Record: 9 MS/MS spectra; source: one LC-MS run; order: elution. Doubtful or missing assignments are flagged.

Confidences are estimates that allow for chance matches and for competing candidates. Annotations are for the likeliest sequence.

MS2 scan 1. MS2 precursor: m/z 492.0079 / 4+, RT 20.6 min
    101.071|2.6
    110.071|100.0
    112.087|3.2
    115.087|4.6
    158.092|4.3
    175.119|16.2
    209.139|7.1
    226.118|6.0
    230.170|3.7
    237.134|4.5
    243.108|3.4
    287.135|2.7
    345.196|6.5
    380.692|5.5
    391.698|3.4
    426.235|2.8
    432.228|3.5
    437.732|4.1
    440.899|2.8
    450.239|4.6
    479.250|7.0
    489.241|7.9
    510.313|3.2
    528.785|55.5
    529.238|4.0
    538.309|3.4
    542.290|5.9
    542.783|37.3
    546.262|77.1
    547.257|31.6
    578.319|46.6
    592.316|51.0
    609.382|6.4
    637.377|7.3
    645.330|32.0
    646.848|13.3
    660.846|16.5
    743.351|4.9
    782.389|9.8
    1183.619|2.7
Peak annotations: 175.119 is y1; 489.241 is y4; 546.262 is y5; 645.330 is y6; 782.389 is y7; 391.698 is y7^2; 345.196 is b1; 432.228 is b2; 547.257 is b3; 380.692 is b5^2; 542.783 is b8^2; 1183.619 is b9; 592.316 is b9^2; 660.846 is b10^2; 440.899 is b10^3; 158.092 is y1-NH3; 287.135 is y2-NH3; 743.351 is b5-NH3; 209.139 is int. VH-CO; 226.118 is int. PQ; 237.134 is int. VH; 243.108 is int. GGQ; 101.071 is imm Q; 110.071 is imm H; 112.087 is imm R-NH3; 230.170 is intact tag
Candidate: (+229.16)-DSN(+0.98)GRPQVVHVGGQER (secure, 98%)
Modified residues: a TMT 6/10/11-plex tag on the N-terminus and deamidation on N3 | Elemental formula: C78[13C]4H134N27[15N]O28 | Calculated mass: 1964.0027 Da | Mass error: -0.1 ppm | Bonds covered: 10 of 15 | Observed mass: 1964.002 Da

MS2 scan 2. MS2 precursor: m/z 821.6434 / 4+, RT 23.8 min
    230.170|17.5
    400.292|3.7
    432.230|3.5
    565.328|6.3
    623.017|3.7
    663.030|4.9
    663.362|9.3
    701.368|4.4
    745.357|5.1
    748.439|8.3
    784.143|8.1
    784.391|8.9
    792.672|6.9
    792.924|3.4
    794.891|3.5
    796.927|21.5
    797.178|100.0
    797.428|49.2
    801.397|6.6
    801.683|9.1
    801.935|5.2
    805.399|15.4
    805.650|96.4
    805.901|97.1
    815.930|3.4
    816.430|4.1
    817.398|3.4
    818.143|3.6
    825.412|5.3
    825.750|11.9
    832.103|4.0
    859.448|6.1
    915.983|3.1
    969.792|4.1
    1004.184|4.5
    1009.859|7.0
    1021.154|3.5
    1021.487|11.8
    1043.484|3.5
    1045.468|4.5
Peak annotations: 748.439 is y5; 565.328 is y8^2; 815.930 is y13^2; 859.448 is y14^2; 915.983 is y15^2; 663.030 is y16^3; 701.368 is y17^3; 825.750 is y20^3; 969.792 is y24^3; 745.357 is b5-CH4SO; 805.650 is prec-CH4SO^4; 817.398 is prec-NH3^4; 230.170 is intact tag; 663.362 is y16^3+i; 805.901 is prec-CH4SO^4+i; 816.430 is y13^2+i
Candidate: (+229.16)-M(+15.99)ESTDEN(+0.98)EDRLSTSSPEQPRPSTSK(+229.16) (uncertain, 55%); (+229.16)-M(+15.99)ESTDENEDRLSTSSPEQPRPSTSK(+229.16) as its M+1 isotope (outside chance, 5%); (+229.16)-M(+15.99)ESTDENEDR(+0.98)LSTSSPEQPRPSTSK(+229.16) (outside chance, 5%)
Observed mass: 3282.544 Da

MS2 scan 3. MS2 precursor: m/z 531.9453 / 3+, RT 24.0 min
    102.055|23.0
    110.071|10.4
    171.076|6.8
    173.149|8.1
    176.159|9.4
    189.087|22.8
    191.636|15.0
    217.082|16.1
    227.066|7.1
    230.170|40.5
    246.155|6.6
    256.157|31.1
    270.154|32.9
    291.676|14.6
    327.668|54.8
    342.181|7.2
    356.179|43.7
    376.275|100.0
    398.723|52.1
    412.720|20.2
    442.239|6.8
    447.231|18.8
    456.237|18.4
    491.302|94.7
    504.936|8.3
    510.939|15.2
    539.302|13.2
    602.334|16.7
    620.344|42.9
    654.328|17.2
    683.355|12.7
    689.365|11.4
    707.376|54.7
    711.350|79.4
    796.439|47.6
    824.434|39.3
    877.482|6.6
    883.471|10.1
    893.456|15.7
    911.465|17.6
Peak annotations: -
Candidate: no peptide assigned
Observed mass: 1592.814 Da

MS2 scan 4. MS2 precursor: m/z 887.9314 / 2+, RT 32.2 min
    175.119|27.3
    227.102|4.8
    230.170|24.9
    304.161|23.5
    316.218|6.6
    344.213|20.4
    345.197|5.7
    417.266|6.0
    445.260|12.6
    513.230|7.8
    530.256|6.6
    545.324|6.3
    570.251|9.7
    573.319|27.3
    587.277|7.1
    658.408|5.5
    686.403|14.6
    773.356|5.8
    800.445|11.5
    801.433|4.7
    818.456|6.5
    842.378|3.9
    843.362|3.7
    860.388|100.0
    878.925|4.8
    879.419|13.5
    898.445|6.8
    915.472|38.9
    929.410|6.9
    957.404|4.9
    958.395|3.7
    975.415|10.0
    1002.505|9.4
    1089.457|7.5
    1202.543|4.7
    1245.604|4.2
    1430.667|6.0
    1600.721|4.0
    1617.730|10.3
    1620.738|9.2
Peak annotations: 175.119 is y1; 304.161 is y2; 530.256 is y4; 587.277 is y5; 773.356 is y6; 860.388 is y7; 975.415 is y8; 1089.457 is y9; 1202.543 is y10; 344.213 is b1; 445.260 is b2; 573.319 is b3; 686.403 is b4; 800.445 is b5; 915.472 is b6; 1002.505 is b7; 1245.604 is b9; 513.230 is y4-NH3; 570.251 is y5-NH3; 842.378 is y7-H2O; 843.362 is y7-NH3; 957.404 is y8-H2O; 958.395 is y8-NH3; 898.445 is b6-NH3; 316.218 is a1; 417.266 is a2; 545.324 is a3; 658.408 is a4; 878.925 is prec-H2O^2; 879.419 is prec-NH3^2; 227.102 is int. PE; 230.170 is intact tag
Candidate: (+229.16)-NTQINN(+0.98)SWGPEER (secure, 99%)
Modified residues: a TMT 6/10/11-plex tag on the N-terminus and deamidation on N6 | Elemental formula: C72[13C]4H116N21[15N]O27 | Calculated mass: 1773.8485 Da | Mass error: -0.1 ppm | Bonds covered: 11 of 12 | Observed mass: 1773.848 Da

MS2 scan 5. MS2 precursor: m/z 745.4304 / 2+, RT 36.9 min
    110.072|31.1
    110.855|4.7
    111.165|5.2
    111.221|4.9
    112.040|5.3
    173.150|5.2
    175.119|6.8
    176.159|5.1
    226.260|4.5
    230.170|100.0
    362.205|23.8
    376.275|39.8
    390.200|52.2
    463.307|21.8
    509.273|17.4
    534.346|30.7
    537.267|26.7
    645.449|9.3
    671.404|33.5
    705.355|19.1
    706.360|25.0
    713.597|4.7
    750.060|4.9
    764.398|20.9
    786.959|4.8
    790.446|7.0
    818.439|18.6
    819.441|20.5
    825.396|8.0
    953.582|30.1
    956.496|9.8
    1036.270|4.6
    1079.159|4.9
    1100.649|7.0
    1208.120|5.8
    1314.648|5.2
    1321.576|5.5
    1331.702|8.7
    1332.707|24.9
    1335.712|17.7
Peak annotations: 376.275 is y1; 463.307 is y2; 534.346 is y3; 671.404 is y4; 390.200 is b1; 537.267 is b2; 705.355 is b4; 818.439 is b5; 362.205 is a1; 509.273 is a2; 790.446 is a5; 110.072 is imm H; 230.170 is intact tag; 706.360 is b4+i; 819.441 is b5+i
Candidate: (+229.16)-C(+57.02)FPAIHASK(+229.16) as its M+1 isotope (probable, 90%)
Modified residues: a TMT 6/10/11-plex tag on the N-terminus, carbamidomethylation on C1 and a TMT 6/10/11-plex tag on K9 | Elemental formula: C62[13C]8H111N15[15N]2O16S | Calculated mass: 1487.8325 Da | Bonds covered: 7 of 8 | Taxon: Rattus norvegicus | Observed mass: 1488.846 Da (M+1 peak)

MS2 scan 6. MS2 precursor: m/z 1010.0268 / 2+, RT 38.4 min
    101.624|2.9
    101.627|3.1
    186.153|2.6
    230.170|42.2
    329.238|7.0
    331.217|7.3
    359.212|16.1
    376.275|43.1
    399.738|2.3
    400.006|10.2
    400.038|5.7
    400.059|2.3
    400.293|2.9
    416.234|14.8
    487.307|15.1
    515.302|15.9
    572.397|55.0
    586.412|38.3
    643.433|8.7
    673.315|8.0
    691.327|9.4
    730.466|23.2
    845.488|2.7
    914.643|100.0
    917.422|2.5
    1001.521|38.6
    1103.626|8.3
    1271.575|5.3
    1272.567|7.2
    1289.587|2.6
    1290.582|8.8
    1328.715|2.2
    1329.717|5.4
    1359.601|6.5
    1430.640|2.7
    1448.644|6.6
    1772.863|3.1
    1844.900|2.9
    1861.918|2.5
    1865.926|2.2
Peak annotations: 376.275 is y1; 572.397 is y3; 643.433 is y4; 730.466 is y5; 845.488 is y6; 359.212 is b1; 416.234 is b2; 515.302 is b3; 917.422 is b6; 1289.587 is b10; 1271.575 is b10-H2O; 331.217 is a1; 487.307 is a3; 1001.521 is prec-NH3^2; 230.170 is intact tag
Candidate: (+229.16)-EGVC(+57.02)P(+15.99)EGSIDSAPVK(+229.16) (uncertain, 45%)
Observed mass: 2018.039 Da

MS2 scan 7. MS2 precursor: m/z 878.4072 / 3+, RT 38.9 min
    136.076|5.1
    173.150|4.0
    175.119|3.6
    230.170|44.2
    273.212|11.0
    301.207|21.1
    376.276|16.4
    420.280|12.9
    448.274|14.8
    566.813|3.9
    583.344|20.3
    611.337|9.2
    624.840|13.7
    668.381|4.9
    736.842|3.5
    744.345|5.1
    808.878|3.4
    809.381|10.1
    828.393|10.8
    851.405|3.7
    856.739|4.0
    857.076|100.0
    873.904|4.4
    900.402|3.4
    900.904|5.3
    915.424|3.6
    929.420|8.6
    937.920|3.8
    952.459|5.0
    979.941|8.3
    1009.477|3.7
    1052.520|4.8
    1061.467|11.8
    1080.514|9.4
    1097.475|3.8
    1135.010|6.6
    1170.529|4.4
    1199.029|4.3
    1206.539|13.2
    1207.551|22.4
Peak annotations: 376.276 is y1; 668.381 is y3; 808.878 is y11^2; 937.920 is y13^2; 301.207 is b1; 448.274 is b2; 611.337 is b3; 929.420 is y13-NH3^2; 952.459 is b6-CH4SO; 1009.477 is b7-CH4SO; 1080.514 is b8-CH4SO; 273.212 is a1; 420.280 is a2; 583.344 is a3; 856.739 is prec-CH4SO^3; 136.076 is imm Y; 230.170 is intact tag; 809.381 is y11^2+i; 857.076 is prec-CH4SO^3+i
Candidate: (+229.16)-AFYM(+15.99)EEGAPYC(+57.02)ERDYEK(+229.16) as its M+1 isotope (favoured, 75%)
Observed mass: 2632.200 Da (M+1 peak)

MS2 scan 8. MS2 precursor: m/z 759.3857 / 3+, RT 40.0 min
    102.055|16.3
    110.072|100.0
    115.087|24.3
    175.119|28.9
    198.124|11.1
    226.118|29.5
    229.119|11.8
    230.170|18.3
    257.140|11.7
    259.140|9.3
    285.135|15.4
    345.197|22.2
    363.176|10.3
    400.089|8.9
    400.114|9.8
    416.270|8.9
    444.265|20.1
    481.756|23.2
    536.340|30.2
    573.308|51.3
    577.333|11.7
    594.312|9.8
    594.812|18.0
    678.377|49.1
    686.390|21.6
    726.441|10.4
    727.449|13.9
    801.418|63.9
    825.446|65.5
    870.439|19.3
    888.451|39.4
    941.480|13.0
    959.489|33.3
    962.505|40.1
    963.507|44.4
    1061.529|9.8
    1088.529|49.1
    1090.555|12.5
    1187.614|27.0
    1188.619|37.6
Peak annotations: 175.119 is y1; 577.333 is y5; 678.377 is y6; 825.446 is y7; 962.505 is y8; 481.756 is y8^2; 1090.555 is y9; 1187.614 is y10; 594.312 is y10^2; 345.197 is b1; 444.265 is b2; 573.308 is b3; 686.390 is b4; 801.418 is b5; 888.451 is b6; 959.489 is b7; 1088.529 is b8; 259.140 is y2-NH3; 870.439 is b6-H2O; 941.480 is b7-H2O; 416.270 is a2; 198.124 is int. PQ-CO; 226.118 is int. PQ; 229.119 is int. VE; 257.140 is int. HF-CO; 285.135 is int. HF; 363.176 is int. PQH; 102.055 is imm E; 110.072 is imm H; 230.170 is intact tag; 594.812 is y10^2+i; 963.507 is y8+i; 1188.619 is y10+i
Candidate: (+229.16)-DVELDSAEPQHFTTTVTR as its M+1 isotope (secure, 99%)
Modified residues: a TMT 6/10/11-plex tag on the N-terminus | Elemental formula: C95[13C]4H156N25[15N]O35 | Calculated mass: 2274.1331 Da | Bonds covered: 14 of 17 | Taxon: Rattus norvegicus | Observed mass: 2275.135 Da (M+1 peak)

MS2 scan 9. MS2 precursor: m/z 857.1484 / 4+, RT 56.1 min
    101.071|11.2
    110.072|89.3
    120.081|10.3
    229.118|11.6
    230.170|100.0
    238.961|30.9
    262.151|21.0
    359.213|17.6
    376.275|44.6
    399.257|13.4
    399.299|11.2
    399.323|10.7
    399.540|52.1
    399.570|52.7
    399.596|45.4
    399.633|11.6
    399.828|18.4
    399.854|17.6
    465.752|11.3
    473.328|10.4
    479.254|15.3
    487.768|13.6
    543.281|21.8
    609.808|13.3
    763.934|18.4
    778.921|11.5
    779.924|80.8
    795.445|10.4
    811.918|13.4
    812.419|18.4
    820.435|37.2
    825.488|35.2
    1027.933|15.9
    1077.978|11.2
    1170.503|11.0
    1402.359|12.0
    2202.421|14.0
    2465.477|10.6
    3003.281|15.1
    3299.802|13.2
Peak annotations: 262.151 is y2; 359.213 is b1; 820.435 is b5; 479.254 is b6^2; 543.281 is b7^2; 101.071 is imm Q; 110.072 is imm H; 120.081 is imm F; 230.170 is intact tag
Candidate: (+229.16)-ELFSNHQWVSEESC(+57.02)EDEDILAREESR as its M+2 isotope (uncertain, 60%)
Observed mass: 3424.564 Da (M+2 peak)

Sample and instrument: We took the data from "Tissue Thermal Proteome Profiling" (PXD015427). The sample originates from Rattus norvegicus. Peptides were generated by digestion with trypsin. Fragmentation by HCD; spectra measured on Q Exactive.